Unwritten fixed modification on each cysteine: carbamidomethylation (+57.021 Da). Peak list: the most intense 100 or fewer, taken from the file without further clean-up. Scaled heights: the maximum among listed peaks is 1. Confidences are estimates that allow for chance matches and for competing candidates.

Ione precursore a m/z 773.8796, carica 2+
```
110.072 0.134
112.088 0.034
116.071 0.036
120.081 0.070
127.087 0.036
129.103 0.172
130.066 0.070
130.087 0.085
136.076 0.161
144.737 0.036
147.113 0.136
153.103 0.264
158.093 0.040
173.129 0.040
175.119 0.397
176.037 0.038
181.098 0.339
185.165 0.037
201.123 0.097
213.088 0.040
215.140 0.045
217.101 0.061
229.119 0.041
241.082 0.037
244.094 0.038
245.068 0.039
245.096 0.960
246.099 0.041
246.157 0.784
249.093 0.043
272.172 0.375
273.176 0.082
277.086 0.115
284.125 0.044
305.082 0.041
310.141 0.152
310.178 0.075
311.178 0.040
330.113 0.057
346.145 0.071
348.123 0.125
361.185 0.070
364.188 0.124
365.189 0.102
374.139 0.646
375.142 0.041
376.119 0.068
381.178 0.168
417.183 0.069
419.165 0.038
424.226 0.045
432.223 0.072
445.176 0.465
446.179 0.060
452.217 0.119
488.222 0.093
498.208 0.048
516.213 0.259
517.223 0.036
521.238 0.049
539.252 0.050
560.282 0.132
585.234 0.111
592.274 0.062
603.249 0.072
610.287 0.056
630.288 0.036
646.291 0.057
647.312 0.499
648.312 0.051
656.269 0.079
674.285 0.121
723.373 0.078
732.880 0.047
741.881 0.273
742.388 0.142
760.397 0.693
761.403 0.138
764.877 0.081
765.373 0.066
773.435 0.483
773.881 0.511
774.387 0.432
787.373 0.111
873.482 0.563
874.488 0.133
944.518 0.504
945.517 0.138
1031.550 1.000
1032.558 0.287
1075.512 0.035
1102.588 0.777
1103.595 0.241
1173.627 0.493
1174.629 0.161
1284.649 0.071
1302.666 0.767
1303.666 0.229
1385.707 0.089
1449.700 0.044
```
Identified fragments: 175.12 (y1); 246.16 (y2); 361.19 (y3); 432.22 (y4); 560.28 (y5); 647.31 (y6); 760.40 (y7); 873.48 (y8); 944.52 (y9); 1031.55 (y10); 1102.59 (y11); 1173.63 (y12); 1302.67 (y13); 1449.70 (y14); 245.10 (b2); 374.14 (b3); 445.18 (b4); 516.21 (b5); 603.25 (b6); 674.29 (b7); 787.37 (b8); 158.09 (y1-17); 630.29 (y6-17); 1284.65 (y13-18); 1385.71 (y14-64); 181.10 (b2-64); 310.14 (b3-64); 381.18 (b4-64); 452.22 (b5-64); 498.21 (b5-18); 585.23 (b6-18); 610.29 (b7-64); 656.27 (b7-18); 723.37 (b8-64); 217.10 (a2); 346.15 (a3); 417.18 (a4); 488.22 (a5); 646.29 (a7); 741.88 (p-64^2+); 764.88 (p-18^2+); 773.88 (p^2+); 173.13 (int LS-28); 201.12 (int LS); 249.09 (int M[Oxidation]E-28); 277.09 (int M[Oxidation]E); 330.11 (int M[Oxidation]EA-18); 348.12 (int M[Oxidation]EA); 112.09 (imm. R-17); 246.10 (b2 isotope); 375.14 (b3 isotope); 446.18 (b4 isotope); 648.31 (y6 isotope); 742.39 (p-64^2+ isotope); 761.40 (y7 isotope); 765.37 (p-18^2+ isotope); 774.39 (p^2+ isotope); 874.49 (y8 isotope); 945.52 (y9 isotope); 1032.56 (y10 isotope); 1103.60 (y11 isotope); 1174.63 (y12 isotope); 1303.67 (y13 isotope)
Sequence: PM[Oxidation]EAASAILSQADAR, 99%
Precursor error: -0.7 ppm
Explained intensity: 82%
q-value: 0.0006
Taxon: Homo sapiens
Measured neutral mass: 1545.745 Da
Residues whose order the peaks leave open: none

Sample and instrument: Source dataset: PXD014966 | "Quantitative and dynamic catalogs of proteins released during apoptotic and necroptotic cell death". Biological source: Homo sapiens. Sample details: time: 7 h; method: label-free. The protein sample was treated with trypsin for digestion. Fragmentation: HCD.